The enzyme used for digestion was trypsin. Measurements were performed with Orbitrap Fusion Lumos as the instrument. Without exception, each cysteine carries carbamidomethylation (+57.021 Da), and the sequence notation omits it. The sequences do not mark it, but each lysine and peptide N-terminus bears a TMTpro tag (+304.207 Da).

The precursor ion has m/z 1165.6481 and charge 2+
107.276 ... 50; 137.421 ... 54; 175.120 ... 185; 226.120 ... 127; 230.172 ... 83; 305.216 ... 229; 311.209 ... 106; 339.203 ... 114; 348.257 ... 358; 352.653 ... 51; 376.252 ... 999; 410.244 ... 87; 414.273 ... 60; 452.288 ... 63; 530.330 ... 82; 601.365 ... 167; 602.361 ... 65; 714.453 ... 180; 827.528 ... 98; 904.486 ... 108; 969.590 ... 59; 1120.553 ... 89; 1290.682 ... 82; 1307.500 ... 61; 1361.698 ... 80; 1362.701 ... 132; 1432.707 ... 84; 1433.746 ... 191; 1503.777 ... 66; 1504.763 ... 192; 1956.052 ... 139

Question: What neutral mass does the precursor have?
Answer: 2329.282 Da, i.e. (m/z − 1.00728) × 2.

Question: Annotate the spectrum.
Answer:
175.120 y1+
226.120 int. PGA
305.216 tag ion
339.203 int. PGAL
348.257 a1+
376.252 b1+
452.288 int. PGALL
530.330 b3+
601.365 b4+
714.453 b5+
827.528 b6+
904.486 y8+
1120.553 y10+
1361.698 y13+
1362.701 y13+ 13C
1432.707 y14+
1503.777 y15+

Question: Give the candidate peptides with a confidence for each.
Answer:
  APGALLAAAGLSESATEIVER - confident

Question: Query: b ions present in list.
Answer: b1, b3, b4, b5 and b6.

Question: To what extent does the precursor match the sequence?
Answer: Expected m/z 1165.6480; deviation +0.1 ppm.